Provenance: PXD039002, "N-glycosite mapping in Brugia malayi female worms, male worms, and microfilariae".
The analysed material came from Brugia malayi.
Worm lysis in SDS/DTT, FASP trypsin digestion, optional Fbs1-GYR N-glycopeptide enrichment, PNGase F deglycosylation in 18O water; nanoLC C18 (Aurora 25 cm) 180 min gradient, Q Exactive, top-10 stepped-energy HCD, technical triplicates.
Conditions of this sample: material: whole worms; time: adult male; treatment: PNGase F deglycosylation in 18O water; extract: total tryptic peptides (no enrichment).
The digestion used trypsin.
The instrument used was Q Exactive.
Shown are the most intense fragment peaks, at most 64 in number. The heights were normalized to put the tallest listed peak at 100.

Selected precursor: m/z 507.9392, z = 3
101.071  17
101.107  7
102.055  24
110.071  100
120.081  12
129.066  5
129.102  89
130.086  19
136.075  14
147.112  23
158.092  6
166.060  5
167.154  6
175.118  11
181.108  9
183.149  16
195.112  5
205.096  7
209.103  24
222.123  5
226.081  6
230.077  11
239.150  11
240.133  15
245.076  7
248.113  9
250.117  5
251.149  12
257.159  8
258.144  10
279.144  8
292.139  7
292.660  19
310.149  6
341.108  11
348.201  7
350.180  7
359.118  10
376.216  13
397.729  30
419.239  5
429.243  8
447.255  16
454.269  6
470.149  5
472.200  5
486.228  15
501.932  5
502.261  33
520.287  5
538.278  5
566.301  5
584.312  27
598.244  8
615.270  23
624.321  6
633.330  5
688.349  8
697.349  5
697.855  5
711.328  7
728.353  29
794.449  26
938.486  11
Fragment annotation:
* 147.112 = y1 +K
* 376.216 = y3 +TQ
* 447.255 = y4 +A
* 584.312 = y5 +H
* 292.660 = y5++
* 794.449 = y7 +PI
* 397.729 = y7++
* 454.269 = y8++ +L
* 633.330 = y11++ +NDE
* 697.349 = y12++ +Q
* 257.159 = b2 +KQ
* 486.228 = b4 +ND
* 615.270 = b5 +E
* 728.353 = b6 +L
* 938.486 = b8 +PI
* 538.278 = b9++ +H
* 624.321 = b11++ +AT
* 688.349 = b12++ +Q
* 129.102 = y1-H2O
* 130.086 = y1-NH3
* 258.144 = y2-NH3
* 429.243 = y4-H2O
* 566.301 = y5-H2O
* 239.150 = b2-H2O
* 240.133 = b2-NH3
* 598.244 = b5-NH3
* 711.328 = b6-NH3
* 101.107 = a1
* 501.932 = parent-H2O+++
* 502.261 = parent-NH3+++
* 181.108 = internal HA-CO
* 209.103 = internal HA
* 230.077 = internal ND
* 245.076 = internal DE
* 251.149 = internal IH
* 292.139 = internal HAT-H2O
* 310.149 = internal HAT
* 341.108 = internal NDE-H2O
* 348.201 = internal PIH
* 359.118 = internal NDE
* 419.239 = internal PIHA
* 472.200 = internal NDEL
* 520.287 = internal PIHAT
* 101.071 = immonium Q
* 102.055 = immonium E
* 110.071 = immonium H
* 697.855 = y12++ iso1
Leading candidate: KQNDELPIHATQK - almost certain, 99%
Modified residues: none
Chemical formula: C65H108N20O22
Calculated mass: 1520.7947 Da
Bonds covered: 10 of 12
Protein match: UNC-52/Perlecan, putative (Bm8494, A0A4E9FES7)
Position in protein: 1663-1675
Species: Brugia malayi
Order taken from the database: N3-D4, P7-I8